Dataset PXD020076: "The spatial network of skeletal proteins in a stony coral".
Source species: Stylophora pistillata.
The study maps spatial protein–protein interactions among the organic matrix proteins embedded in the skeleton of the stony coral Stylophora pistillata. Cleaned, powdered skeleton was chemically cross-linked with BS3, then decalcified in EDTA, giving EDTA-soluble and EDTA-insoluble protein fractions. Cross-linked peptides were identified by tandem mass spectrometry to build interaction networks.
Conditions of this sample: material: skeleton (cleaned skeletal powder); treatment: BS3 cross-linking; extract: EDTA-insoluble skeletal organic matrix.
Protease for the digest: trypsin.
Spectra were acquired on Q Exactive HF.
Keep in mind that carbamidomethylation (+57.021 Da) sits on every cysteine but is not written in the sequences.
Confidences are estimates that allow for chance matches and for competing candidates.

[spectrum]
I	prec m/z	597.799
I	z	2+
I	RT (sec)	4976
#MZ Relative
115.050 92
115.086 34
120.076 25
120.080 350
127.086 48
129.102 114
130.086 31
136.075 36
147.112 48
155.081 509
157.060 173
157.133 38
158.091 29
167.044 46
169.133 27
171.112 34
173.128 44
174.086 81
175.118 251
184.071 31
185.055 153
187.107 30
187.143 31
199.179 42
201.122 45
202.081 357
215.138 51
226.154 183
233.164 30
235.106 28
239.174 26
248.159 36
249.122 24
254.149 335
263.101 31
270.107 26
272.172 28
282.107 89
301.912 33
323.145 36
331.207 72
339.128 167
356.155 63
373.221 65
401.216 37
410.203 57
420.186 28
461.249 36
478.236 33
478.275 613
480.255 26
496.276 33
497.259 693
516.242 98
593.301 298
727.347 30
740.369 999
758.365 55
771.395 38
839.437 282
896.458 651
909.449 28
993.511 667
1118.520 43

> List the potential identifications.
1. SNPGVFDFGVR (99%)

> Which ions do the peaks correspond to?
120.08,imm F
127.09,int. PG-CO
155.08,int. PG
158.09,y1-NH3+
174.09,a2+
175.12,y1+
184.07,b2-H2O+
185.06,b2-NH3+
202.08,b2+
235.11,int. FD-CO
254.15,int. PGV
263.10,int. FD
282.11,b3-NH3+
331.21,y3+
339.13,b4-NH3+
356.16,b4+
401.22,int. PGVF
461.25,y4-NH3+
478.28,y4+
497.26,y9++
516.24,int. PGVFD
593.30,y5+
740.37,y6+
839.44,y7+
896.46,y8+
993.51,y9+

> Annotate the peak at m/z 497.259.
It is y9++ at m/z 497.259: the last 9 residues (PGVFDFGVR), charge 2+.

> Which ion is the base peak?
The identity of the m/z 740.369 peak is y6+: the last 6 residues (FDFGVR), charge 1+.

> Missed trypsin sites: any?
No.